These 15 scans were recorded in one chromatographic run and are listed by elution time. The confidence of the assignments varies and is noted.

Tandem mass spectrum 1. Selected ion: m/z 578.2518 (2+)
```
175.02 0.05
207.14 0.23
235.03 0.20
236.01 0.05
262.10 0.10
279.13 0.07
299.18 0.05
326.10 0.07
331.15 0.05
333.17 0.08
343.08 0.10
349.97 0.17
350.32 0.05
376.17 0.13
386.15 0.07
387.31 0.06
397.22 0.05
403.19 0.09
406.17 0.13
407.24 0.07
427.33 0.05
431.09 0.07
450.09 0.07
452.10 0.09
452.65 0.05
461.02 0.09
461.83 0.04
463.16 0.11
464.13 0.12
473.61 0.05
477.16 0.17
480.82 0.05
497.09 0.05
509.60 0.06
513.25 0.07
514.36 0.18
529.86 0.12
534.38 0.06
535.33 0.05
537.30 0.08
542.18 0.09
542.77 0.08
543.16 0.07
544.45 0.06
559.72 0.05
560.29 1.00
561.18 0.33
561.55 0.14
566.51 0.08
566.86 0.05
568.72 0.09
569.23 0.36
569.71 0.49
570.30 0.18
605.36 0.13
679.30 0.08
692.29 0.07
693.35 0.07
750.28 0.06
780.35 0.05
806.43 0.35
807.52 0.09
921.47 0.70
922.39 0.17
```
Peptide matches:
#1 AYDGGSQTNSR	almost certain, 99%
PTMs: none
Calculated monoisotopic mass: 1154.4952 Da
Ions assigned:
y1+: 175.02
y2+: 262.10
y3+: 376.17
y4+: 477.16
y5+: 605.36
y6+: 692.29
y8+: 806.43
y9+: 921.47
y10++: 542.77
b2+: 235.03
b3+: 349.97
b5+: 464.13
b7+: 679.30
b8+: 780.35
a2+: 207.14
precursor-H2O++: 569.23
y8+ M+1: 807.52
y9+ M+1: 922.39

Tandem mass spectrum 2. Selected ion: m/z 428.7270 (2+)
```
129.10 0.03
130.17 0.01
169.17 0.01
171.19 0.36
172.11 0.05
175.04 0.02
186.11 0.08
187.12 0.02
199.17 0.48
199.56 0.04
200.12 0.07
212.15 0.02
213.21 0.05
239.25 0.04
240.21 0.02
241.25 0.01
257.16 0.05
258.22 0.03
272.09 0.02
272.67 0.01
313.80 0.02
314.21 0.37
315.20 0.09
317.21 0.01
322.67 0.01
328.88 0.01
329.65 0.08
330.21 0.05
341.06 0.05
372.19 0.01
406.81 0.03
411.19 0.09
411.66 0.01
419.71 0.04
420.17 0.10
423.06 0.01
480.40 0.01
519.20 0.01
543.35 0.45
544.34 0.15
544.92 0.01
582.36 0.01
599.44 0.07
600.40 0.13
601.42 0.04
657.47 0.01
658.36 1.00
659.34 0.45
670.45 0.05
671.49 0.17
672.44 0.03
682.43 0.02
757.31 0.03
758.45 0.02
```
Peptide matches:
#1 VVDPEAAR	almost certain, 99%
PTMs: none
Calculated monoisotopic mass: 855.4450 Da
Ions assigned:
y1+: 175.04
y5+: 543.35
y6+: 658.36
y6++: 329.65
b2+: 199.17
b3+: 314.21
b4+: 411.19
b7+: 682.43
a2+: 171.19
y5+ M+1: 544.34
y6+ M+1: 659.34

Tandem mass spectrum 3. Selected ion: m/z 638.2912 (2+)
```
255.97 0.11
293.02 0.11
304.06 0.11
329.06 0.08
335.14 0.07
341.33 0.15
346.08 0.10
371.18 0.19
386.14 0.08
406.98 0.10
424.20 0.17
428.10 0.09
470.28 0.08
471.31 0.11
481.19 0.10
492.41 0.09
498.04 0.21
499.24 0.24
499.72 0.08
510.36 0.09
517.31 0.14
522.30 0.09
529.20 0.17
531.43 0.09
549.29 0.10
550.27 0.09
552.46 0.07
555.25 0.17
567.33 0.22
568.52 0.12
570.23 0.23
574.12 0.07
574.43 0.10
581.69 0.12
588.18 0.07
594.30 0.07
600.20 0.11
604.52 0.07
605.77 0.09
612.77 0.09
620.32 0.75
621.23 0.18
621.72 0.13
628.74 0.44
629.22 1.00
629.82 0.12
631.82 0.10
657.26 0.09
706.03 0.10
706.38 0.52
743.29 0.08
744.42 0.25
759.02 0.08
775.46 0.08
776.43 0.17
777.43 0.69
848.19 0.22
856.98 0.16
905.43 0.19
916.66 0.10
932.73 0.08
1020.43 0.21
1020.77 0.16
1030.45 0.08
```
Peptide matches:
#1 AAIDGAASDEEAR	almost certain, 99%
PTMs: none
Calculated monoisotopic mass: 1274.5739 Da
Ions assigned:
y6+: 706.38
y7+: 777.43
y8+: 848.19
y9+: 905.43
y10+: 1020.43
y11++: 567.33
b4+: 371.18
b5+: 428.10
b6+: 499.24
b7+: 570.23
b8+: 657.26
b11+: 1030.45
b6-H2O+: 481.19
b7-H2O+: 552.46
precursor-H2O++: 629.22

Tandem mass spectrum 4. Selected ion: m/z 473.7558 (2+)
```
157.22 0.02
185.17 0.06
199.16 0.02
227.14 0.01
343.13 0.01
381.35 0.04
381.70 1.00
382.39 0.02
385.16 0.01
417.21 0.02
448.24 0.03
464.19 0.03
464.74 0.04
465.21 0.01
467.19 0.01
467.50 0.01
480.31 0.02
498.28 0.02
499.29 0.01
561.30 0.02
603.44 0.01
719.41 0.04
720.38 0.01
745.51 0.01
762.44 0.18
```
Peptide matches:
#1 IAPNASAFR	highly likely, 90%
PTMs: none
Calculated monoisotopic mass: 945.5032 Da
Ions assigned:
y7+: 762.44
y7++: 381.70
b2+: 185.17
precursor-H2O++: 464.74

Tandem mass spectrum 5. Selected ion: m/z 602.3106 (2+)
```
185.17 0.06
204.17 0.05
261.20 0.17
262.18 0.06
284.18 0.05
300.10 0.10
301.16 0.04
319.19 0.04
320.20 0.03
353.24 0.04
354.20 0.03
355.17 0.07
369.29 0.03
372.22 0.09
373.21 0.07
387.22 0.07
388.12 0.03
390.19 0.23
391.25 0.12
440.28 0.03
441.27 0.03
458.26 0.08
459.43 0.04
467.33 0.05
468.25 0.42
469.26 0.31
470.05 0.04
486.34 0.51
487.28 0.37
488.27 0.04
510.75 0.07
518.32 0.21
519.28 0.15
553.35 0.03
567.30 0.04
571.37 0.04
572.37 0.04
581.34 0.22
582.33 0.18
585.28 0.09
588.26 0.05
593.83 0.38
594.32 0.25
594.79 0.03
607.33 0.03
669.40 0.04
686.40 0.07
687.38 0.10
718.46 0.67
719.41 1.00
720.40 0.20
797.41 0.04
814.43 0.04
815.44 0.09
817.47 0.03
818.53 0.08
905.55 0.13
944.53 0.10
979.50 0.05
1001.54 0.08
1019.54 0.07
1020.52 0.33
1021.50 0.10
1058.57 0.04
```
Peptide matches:
#1 AIDSVLSQEGGK	almost certain, 99%
PTMs: none
Calculated monoisotopic mass: 1202.6143 Da
Ions assigned:
y2+: 204.17
y3+: 261.20
y4+: 390.19
y5+: 518.32
y7+: 718.46
y8+: 817.47
y10+: 1019.54
b2+: 185.17
b3+: 300.10
b4+: 387.22
b5+: 486.34
b7+: 686.40
b8+: 814.43
y4-H2O+: 372.22
y6-NH3+: 588.26
y10-H2O+: 1001.54
b4-H2O+: 369.29
b5-H2O+: 468.25
b6-H2O+: 581.34
b8-NH3+: 797.41
a5+: 458.26
a6+: 571.37

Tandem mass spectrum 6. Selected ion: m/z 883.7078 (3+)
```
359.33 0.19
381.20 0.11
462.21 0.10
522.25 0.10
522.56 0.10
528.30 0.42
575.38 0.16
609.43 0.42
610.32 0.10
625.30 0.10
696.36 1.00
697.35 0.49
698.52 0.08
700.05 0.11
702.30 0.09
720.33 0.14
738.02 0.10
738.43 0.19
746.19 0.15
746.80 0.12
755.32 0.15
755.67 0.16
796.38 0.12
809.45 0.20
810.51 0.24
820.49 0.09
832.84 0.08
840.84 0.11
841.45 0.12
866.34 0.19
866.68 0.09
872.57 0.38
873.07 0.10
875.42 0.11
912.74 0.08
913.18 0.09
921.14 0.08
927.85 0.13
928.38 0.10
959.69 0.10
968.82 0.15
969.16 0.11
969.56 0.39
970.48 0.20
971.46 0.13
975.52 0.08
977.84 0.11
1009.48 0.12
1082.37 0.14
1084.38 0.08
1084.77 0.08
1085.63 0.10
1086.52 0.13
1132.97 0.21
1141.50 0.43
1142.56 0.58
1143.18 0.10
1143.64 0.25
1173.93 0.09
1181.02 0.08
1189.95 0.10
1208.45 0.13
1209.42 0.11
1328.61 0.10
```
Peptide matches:
#1 SGQNTGNHPDAENGEGDC[Carbamidomethyl]LSSYALR	highly likely, 90%
PTMs: carbamidomethylation on C18
Calculated monoisotopic mass: 2648.1157 Da
Ions assigned:
y3+: 359.33
y4+: 522.25
y5+: 609.43
y6+: 696.36
y7+: 809.45
y8+: 969.56
y9+: 1084.38
y10+: 1141.50
y17++: 927.85
b8+: 796.38
b12+: 1208.45
b17++: 840.84
b18++: 921.14
b6-NH3+: 528.30
b9-H2O+: 875.42
y5+ M+1: 610.32
y6+ M+1: 697.35
y8+ M+1: 970.48
b12+ M+1: 1209.42

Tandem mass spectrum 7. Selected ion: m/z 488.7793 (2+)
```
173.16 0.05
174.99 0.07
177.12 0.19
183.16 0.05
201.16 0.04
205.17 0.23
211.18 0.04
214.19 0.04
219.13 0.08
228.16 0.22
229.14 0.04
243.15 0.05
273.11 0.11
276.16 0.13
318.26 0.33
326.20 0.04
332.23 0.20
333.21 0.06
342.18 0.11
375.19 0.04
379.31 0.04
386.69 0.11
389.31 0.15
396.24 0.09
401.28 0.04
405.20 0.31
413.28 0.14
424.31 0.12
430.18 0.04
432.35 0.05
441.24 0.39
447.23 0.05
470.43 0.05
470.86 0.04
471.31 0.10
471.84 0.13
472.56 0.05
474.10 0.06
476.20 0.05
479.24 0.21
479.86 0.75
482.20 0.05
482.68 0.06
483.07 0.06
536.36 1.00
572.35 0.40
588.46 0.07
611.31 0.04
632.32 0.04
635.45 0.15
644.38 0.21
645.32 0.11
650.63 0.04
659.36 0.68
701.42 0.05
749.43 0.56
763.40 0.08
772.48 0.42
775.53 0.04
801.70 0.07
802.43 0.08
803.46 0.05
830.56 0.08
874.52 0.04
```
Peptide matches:
#1 LNNVFLTR	almost certain, 99%
PTMs: none
Calculated monoisotopic mass: 975.5502 Da
Ions assigned:
y1+: 174.99
y2+: 276.16
y3+: 389.31
y4+: 536.36
y5+: 635.45
y5++: 318.26
y6+: 749.43
y6++: 375.19
y7++: 432.35
b2+: 228.16
b3+: 342.18
b4+: 441.24
b5+: 588.46
b6+: 701.42
b7+: 802.43
b2-NH3+: 211.18
b4-NH3+: 424.31
a4+: 413.28
precursor-H2O++: 479.86

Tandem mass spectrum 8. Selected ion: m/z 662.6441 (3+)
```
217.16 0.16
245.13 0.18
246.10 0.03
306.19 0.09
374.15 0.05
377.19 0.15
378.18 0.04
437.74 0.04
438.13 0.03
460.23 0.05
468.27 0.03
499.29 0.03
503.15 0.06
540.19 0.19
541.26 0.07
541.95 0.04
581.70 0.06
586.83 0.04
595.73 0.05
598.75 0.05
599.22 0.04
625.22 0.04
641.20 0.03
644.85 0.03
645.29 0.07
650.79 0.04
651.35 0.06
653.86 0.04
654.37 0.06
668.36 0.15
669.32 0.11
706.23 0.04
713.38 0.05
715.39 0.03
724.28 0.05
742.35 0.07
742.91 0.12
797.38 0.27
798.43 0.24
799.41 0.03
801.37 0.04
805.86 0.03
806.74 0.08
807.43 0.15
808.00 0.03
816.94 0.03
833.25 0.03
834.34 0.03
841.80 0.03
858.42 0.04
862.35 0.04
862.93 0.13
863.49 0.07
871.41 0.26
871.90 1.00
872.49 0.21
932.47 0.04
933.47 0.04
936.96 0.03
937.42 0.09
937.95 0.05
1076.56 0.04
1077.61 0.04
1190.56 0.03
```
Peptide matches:
#1 IMEESDKVGSIEQYAMR	almost certain, 99%
PTMs: none
Calculated monoisotopic mass: 1984.9234 Da
Ions assigned:
y2+: 306.19
y3+: 377.19
y4+: 540.19
y5+: 668.36
y6+: 797.38
y8++: 499.29
y13++: 742.35
y14++: 806.74
y15++: 871.90
y16++: 937.42
b2+: 245.13
b3+: 374.15
b4+: 503.15
b8+: 932.47
b10+: 1076.56
a2+: 217.16
y3+ M+1: 378.18
y4+ M+1: 541.26

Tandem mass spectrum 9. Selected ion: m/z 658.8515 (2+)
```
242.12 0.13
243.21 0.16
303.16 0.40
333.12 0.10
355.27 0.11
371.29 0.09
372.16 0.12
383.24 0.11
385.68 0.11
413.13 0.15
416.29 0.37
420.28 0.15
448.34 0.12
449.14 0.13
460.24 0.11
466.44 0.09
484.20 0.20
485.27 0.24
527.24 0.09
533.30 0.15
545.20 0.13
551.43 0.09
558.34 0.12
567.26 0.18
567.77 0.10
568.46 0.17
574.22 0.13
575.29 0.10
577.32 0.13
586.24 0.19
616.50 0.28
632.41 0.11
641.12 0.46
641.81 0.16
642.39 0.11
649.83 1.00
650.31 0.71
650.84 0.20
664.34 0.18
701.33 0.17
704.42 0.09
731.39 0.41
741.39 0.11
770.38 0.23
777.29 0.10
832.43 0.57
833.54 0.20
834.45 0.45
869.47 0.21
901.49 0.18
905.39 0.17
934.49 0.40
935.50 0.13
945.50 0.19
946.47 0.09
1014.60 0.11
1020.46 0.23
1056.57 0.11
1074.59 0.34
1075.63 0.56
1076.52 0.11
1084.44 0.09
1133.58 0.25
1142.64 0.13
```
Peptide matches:
#1 LEELTDSLIQR	almost certain, 99%
PTMs: none
Calculated monoisotopic mass: 1315.6983 Da
Ions assigned:
y2+: 303.16
y3+: 416.29
y5+: 616.50
y6+: 731.39
y7+: 832.43
y8+: 945.50
y9+: 1074.59
b2+: 243.21
b3+: 372.16
b4+: 485.27
b5+: 586.24
b6+: 701.33
b8+: 901.49
b9+: 1014.60
b10+: 1142.64
y9-H2O+: 1056.57
b7-H2O+: 770.38
a5+: 558.34
precursor-H2O++: 649.83
y7+ M+1: 833.54
y8+ M+1: 946.47

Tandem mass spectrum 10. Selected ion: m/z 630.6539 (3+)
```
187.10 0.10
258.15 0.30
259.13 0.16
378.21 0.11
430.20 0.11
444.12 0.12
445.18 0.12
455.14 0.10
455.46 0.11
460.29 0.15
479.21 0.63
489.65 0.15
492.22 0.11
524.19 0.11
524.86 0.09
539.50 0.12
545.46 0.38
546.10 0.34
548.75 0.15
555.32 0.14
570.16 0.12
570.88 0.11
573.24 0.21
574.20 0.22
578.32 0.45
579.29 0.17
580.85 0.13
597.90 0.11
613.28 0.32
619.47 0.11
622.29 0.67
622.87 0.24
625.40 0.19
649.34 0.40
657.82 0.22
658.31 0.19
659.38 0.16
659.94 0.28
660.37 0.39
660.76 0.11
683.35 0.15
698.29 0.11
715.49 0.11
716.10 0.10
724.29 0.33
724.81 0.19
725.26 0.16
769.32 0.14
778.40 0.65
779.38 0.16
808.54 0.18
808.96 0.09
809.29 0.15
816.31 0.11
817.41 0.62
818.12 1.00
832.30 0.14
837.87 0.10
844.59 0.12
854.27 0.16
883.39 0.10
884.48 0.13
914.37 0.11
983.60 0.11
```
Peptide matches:
#1 AWWEGTIKPQM[Oxidation]TAGGLK	highly likely, 90%
PTMs: oxidation on M11
Calculated monoisotopic mass: 1888.9506 Da
Ions assigned:
y6+: 546.10
y14++: 724.29
y15++: 817.41
b2+: 258.15
b3+: 444.12
b4+: 573.24
b7+: 844.59
b4-H2O+: 555.32
b14-H2O++: 778.40

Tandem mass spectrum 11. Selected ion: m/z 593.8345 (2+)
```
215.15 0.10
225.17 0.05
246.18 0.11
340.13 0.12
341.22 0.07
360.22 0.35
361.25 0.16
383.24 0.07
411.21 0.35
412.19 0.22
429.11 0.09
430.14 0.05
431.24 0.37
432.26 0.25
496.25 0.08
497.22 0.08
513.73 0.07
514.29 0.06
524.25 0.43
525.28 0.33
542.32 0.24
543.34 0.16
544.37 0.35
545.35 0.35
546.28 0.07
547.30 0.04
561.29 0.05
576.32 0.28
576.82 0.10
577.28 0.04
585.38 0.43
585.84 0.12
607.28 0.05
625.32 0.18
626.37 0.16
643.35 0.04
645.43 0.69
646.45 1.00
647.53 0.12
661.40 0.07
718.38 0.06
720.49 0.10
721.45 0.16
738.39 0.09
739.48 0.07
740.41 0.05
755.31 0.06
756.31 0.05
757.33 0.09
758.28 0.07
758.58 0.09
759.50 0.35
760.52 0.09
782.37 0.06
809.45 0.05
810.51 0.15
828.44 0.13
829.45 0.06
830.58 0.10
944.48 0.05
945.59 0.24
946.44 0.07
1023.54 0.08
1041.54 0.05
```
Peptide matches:
#1 ELDALTLANVK	almost certain, 99%
PTMs: none
Calculated monoisotopic mass: 1185.6605 Da
Ions assigned:
y2+: 246.18
y3+: 360.22
y4+: 431.24
y5+: 544.37
y6+: 645.43
y7+: 758.58
y9+: 944.48
b4+: 429.11
b5+: 542.32
b6+: 643.35
b2-H2O+: 225.17
b3-H2O+: 340.13
b4-H2O+: 411.21
b5-H2O+: 524.25
b6-H2O+: 625.32
b7-H2O+: 738.39
b8-H2O+: 809.45
b10-NH3+: 1023.54
a2+: 215.15
a5+: 514.29

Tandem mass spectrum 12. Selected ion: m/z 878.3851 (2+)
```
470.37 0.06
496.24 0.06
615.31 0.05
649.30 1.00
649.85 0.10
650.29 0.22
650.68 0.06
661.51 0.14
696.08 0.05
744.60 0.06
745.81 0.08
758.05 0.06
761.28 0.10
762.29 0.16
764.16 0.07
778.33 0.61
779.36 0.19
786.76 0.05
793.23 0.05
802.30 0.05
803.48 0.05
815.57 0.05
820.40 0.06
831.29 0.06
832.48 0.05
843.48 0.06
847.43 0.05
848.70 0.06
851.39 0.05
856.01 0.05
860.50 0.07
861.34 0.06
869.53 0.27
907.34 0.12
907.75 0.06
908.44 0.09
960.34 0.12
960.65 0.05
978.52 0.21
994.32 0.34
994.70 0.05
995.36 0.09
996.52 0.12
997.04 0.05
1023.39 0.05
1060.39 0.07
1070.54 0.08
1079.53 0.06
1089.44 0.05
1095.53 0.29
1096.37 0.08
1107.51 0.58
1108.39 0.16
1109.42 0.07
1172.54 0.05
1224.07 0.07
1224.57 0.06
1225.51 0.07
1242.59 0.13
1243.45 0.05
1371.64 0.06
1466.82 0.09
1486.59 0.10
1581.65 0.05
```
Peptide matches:
#1 AVVDEFTSEEPDFDR	almost certain, 99%
PTMs: none
Calculated monoisotopic mass: 1754.7635 Da
Ions assigned:
y5+: 649.30
y6+: 778.33
y7+: 907.34
y8+: 994.32
y9+: 1095.53
y10+: 1242.59
y11+: 1371.64
y12+: 1486.59
b6+: 661.51
b7+: 762.29
b9+: 978.52
b10+: 1107.51
b13+: 1466.82
b14+: 1581.65
y6-NH3+: 761.28
y10-H2O+: 1224.57
y10-NH3+: 1225.51
b5-H2O+: 496.24
b8-H2O+: 831.29
b9-H2O+: 960.34
b10-H2O+: 1089.44
a10+: 1079.53
precursor-H2O++: 869.53
y6+ M+1: 779.36
y9+ M+1: 1096.37
b10+ M+1: 1108.39
y10+ M+1: 1243.45

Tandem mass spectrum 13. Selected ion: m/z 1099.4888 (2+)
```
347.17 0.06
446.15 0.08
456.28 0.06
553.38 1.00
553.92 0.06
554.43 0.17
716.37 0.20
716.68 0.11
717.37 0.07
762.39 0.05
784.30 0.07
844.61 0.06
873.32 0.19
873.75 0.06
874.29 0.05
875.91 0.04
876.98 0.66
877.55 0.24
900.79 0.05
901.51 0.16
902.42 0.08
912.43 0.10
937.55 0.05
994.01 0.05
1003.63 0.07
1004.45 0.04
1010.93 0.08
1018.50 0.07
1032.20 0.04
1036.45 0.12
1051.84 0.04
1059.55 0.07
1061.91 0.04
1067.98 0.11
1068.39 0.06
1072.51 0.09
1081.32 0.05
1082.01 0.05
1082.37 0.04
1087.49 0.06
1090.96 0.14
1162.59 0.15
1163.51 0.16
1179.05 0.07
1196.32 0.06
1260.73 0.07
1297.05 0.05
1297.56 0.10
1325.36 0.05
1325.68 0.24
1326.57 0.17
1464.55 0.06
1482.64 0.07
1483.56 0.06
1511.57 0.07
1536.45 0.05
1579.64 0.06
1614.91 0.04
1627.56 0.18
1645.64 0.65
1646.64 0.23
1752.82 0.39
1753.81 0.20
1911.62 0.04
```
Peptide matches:
#1 VC[Carbamidomethyl]DAPGSWYC[Carbamidomethyl]TGQYPPALR	almost certain, 99%
PTMs: carbamidomethylation on C2 and carbamidomethylation on C10
Calculated monoisotopic mass: 2196.9721 Da
Ions assigned:
y4+: 456.28
y5+: 553.38
y6+: 716.37
y7+: 844.61
y8+: 901.51
y10+: 1162.59
y11+: 1325.68
y15+: 1752.82
y15++: 876.98
y16++: 912.43
b4+: 446.15
b8+: 873.32
b9+: 1036.45
b11+: 1297.56
b13+: 1482.64
b14+: 1645.64
b9-H2O+: 1018.50
b13-H2O+: 1464.55
b14-H2O+: 1627.56
a3+: 347.17
y8+ M+1: 902.42
y11+ M+1: 1326.57
b13+ M+1: 1483.56
b14+ M+1: 1646.64
y15+ M+1: 1753.81

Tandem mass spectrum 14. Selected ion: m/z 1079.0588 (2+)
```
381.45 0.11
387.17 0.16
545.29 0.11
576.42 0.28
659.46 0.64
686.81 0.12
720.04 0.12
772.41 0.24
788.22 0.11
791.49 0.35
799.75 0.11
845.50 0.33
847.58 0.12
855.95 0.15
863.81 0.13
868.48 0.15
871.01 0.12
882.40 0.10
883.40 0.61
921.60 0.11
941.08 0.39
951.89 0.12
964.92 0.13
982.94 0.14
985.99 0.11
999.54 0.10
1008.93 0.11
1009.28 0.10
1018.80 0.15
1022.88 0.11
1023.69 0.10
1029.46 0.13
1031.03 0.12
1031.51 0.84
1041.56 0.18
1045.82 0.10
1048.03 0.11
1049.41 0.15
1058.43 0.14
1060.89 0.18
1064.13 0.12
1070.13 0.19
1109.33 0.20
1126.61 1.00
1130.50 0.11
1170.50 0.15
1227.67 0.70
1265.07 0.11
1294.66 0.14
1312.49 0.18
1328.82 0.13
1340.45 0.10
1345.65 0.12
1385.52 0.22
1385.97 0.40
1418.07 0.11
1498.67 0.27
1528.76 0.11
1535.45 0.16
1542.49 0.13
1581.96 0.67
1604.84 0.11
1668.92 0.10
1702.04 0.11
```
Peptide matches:
#1 FEDPSPVGTTPALSVGLSGGLR	almost certain, 99%
PTMs: none
Calculated monoisotopic mass: 2156.1113 Da
Ions assigned:
y7+: 659.46
y9+: 845.50
y11+: 1029.46
y12+: 1126.61
y13+: 1227.67
y14+: 1328.82
y15+: 1385.97
y17+: 1581.96
y17++: 791.49
y19++: 883.40
y20++: 941.08
b5+: 576.42
b7+: 772.41
b10+: 1031.51
b13+: 1312.49
b15+: 1498.67
b13-H2O+: 1294.66
y18+ or b17+: 1668.92
precursor-H2O++: 1070.13

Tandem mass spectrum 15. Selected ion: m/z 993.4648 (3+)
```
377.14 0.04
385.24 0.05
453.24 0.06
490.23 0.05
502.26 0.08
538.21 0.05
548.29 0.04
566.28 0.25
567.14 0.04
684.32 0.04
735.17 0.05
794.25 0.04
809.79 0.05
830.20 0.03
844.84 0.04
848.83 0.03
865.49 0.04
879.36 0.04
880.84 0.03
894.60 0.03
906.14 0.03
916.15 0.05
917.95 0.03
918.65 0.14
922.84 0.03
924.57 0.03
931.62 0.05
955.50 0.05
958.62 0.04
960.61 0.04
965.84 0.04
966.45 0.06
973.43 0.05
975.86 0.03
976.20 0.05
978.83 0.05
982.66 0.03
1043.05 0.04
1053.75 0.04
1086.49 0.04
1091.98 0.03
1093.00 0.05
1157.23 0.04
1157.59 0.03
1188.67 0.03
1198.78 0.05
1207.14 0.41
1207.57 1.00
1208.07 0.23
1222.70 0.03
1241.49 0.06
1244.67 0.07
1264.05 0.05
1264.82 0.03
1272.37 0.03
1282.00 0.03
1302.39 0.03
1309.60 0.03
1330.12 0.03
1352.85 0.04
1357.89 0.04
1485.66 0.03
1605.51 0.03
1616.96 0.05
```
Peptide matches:
#1 SSM[Oxidation]MIPSDALGDTKGNGC[Carbamidomethyl]DDIDALILPR	about even, 45%
#2 SSMM[Oxidation]IPSDALGDTKGNGC[Carbamidomethyl]DDIDALILPR	about even, 40%
These differ only in where the modification sits.
Ions assigned under the best match:
y3+: 385.24
y12+: 1357.89
y23++: 1207.57
b4+: 453.24
b5+: 566.28
b8+: 865.49
b5-H2O+: 548.29
b9-H2O+: 918.65
b5+ M+1: 567.14

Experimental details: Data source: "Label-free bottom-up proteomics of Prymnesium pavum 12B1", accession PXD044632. Sample origin: Prymnesium parvum. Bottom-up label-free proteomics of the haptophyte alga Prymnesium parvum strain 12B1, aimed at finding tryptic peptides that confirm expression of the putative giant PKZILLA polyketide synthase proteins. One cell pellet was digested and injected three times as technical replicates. Conditions of this sample: strain: 12B1; material: lyophilized cell pellet; extract: tryptic peptides (urea/SDS lysate). Proteins were proteolysed with trypsin. The spectra come from Orbitrap Fusion, and fragmentation was by CID. Fragments were measured at unit resolution, so match them within 0.5 m/z.